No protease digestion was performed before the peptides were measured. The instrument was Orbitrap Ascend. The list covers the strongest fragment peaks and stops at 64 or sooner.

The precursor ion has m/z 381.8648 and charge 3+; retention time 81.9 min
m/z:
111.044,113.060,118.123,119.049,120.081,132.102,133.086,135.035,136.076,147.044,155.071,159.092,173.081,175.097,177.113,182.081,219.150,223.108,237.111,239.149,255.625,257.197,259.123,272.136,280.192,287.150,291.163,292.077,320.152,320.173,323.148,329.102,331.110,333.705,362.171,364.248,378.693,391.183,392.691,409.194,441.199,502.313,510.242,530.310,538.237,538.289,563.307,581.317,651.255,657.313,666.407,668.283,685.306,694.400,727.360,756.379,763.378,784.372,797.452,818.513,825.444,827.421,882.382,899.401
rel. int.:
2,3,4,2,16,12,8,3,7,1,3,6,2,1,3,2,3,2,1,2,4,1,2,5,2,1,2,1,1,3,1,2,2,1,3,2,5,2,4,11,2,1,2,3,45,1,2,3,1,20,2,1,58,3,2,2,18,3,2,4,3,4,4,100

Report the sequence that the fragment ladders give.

For the precursor at m/z 381.8648 in charge state 3+, the neutral mass is 1142.573 Da.

b series, reading in from the N-terminus, initial value a proton (1.007):
b2 272.136: +271.129 = possibly D + R (order not shown)
b3 409.194: +137.058 = H
b4 538.237: +129.043 = E
b5 685.306: +147.069 = F
b6 784.372: +99.066 = V
b7 899.401: +115.029 = D
What is left from the last b ion to MH+ less water: 226.17 = maybe L/I + L/I

What the steps support is [271.129]HEFVD[226.17]; they leave the rest open.

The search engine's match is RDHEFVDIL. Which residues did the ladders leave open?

271.129 = RD (calculated 271.128)
226.17 = IL (calculated 226.168)
Calculated mass 1142.572 Da; observed 1142.573 Da.

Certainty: 99%
What each peak is: 899.401 = b7; 685.306 = b5; 538.237 = b4; 657.313 = a5; 120.081 = imm. F; 132.102 = y1; 409.194 = b3; 272.136 = b2; 882.382 = b7-NH3; 392.691 = b6^2; 784.372 = b6; 362.171 = internal FVD; 510.242 = a4; 756.379 = a6; 441.199 = b7-H2O^2; 391.183 = b3-H2O; 668.283 = b5-NH3